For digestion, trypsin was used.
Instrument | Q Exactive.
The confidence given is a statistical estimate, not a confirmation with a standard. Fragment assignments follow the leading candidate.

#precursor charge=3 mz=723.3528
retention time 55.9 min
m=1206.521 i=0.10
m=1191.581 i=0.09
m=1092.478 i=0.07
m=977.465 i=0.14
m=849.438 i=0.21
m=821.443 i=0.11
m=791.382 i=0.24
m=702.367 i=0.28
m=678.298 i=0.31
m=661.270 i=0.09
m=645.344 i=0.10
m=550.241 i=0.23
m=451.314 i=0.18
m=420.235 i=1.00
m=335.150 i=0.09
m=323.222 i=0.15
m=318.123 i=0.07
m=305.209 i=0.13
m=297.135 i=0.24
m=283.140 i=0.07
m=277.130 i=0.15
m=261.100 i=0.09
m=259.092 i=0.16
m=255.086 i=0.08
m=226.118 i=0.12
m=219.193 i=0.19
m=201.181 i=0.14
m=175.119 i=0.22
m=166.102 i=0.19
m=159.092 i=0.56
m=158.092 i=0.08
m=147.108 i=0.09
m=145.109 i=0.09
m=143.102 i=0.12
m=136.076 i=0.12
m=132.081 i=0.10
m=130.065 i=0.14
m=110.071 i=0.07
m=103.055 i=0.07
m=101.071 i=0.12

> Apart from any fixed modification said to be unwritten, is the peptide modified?
Yes - an iTRAQ 8-plex tag on the N-terminus and carbamidomethylation on C14.

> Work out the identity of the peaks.
- 101.071: imm(Q)
- 158.092: y1-NH3
- 159.092: imm(W)
- 175.119: y1
- 226.118: internal PQ
- 283.140: internal PQG
- 305.209: intact tag
- 318.123: y2-NH3
- 335.150: y2
- 420.235: b1
- 550.241: y4
- 645.344: b3
- 661.270: y5-NH3
- 678.298: y5
- 702.367: b4
- 791.382: y6
- 821.443: a5
- 849.438: b5
- 977.465: y7
- 1092.478: y8
- 1191.581: b8
- 1206.521: y9

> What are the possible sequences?
(itraq8)-DPQGFINDWLQSQC(cam)R
Match probability: 99%
Runners-up: none